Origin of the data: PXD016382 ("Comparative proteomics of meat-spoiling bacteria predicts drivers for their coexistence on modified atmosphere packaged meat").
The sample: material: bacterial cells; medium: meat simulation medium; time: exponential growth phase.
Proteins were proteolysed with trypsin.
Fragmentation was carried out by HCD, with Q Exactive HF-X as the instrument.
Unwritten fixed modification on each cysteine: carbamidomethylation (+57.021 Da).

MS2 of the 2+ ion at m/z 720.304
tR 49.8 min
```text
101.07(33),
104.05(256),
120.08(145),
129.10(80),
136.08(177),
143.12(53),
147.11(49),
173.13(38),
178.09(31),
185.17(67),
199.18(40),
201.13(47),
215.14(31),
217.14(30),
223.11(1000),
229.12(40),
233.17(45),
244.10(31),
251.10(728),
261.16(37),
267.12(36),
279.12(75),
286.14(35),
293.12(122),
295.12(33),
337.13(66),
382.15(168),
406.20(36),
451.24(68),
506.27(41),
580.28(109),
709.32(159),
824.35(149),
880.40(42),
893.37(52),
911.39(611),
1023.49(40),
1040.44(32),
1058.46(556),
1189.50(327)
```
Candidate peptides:
1. SYMFSDEEREF (confidence 0.99)
PTMs: none
Molecular formula: C63H86N14O23S
Calculated monoisotopic mass: 1438.5711 Da
Cleavages seen: 7 of 10
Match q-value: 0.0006
Residues whose order the peaks leave open: S1-Y2, R9-F11
Interpreted peaks: 104.05 = Imm-M; 120.08 = Imm-F; 136.08 = Imm-Y; 223.11 = a2; 251.10 = b2; 279.12 = internal MF; 382.15 = b3; 451.24 = y3; 580.28 = y4; 709.32 = y5; 824.35 = y6; 893.37 = y7-H2O; 911.39 = y7; 1040.44 = y8-H2O; 1058.46 = y8; 1189.50 = y9